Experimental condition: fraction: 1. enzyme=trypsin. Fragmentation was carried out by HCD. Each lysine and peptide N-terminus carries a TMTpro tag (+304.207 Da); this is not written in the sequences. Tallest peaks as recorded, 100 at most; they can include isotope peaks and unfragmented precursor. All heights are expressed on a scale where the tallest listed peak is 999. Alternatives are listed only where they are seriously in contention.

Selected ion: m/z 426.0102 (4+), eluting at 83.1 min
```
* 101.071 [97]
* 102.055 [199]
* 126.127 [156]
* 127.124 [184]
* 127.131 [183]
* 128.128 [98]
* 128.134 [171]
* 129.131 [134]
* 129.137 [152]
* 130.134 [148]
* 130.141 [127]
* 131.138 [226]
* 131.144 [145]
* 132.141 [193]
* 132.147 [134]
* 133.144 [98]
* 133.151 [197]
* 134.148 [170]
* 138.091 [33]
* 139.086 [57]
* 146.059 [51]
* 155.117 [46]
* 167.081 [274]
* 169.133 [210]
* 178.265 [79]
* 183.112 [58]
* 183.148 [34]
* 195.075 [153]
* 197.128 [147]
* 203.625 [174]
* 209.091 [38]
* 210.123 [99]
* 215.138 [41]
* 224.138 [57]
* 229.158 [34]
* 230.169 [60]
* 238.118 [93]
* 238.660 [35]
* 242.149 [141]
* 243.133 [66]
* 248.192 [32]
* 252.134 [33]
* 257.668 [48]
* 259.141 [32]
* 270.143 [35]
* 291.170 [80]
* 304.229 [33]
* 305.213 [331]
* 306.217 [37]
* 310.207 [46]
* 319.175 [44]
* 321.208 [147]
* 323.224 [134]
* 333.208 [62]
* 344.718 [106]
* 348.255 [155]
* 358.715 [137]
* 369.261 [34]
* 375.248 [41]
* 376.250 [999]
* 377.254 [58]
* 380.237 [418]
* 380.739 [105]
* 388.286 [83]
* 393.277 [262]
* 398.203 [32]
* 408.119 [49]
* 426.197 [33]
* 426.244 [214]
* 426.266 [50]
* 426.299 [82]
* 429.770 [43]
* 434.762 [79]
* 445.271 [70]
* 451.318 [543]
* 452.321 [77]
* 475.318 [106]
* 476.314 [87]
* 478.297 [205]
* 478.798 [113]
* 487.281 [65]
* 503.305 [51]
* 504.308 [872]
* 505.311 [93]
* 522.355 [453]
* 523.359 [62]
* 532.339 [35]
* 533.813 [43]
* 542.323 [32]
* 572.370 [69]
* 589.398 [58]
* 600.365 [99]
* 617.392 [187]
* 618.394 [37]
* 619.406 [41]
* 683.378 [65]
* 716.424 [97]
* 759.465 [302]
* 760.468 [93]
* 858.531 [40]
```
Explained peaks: Q immonium (101.071), E immonium (102.055), reporter ion (126.127), reporter ion (127.124), reporter ion (127.131), reporter ion (128.128), reporter ion (128.134), reporter ion (129.131), reporter ion (129.137), reporter ion (130.134), reporter ion (130.141), reporter ion (131.138), reporter ion (131.144), reporter ion (132.141), reporter ion (132.147), reporter ion (133.144), reporter ion (133.151), reporter ion (134.148), int. S[Dehydrated]P-CO (139.086), int. S[Dehydrated]P (167.081), int. PV-CO (169.133), int. PV (197.128), int. LE-CO (215.138), int. AS[Dehydrated]P (238.118), int. QL (242.149), int. LE (243.133), tag ion (305.213), tag ion 13C (306.217), y3(2+) (310.207), y4(2+) (344.718), a1 (348.255), b1 (376.250), b1 13C (377.254), y5(2+) (380.237), y5(2+) 13C (380.739), y6(2+) (429.770), y1 (451.318), y1 13C (452.321), a2 (476.314), y7(2+) (478.297), y7(2+) 13C (478.798), b2-NH3 (487.281), b2 (504.308), b2 13C (505.311), y2 (522.355), y2 13C (523.359), y8-H2O(2+) (533.813), a3 (589.398), b3-NH3 (600.365), b3 (617.392), b3 13C (618.394), y3 (619.406), y5 (759.465), y5 13C (760.468), y6 (858.531)
Proposed peptides:
1. AQLEPVAS[Dehydrated]PAK	strong
Mods: dehydration on S8; Monoisotopic mass: 1700.0118 Da; Share of listed intensity explained: 75%; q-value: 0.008; Order not shown by the fragments: none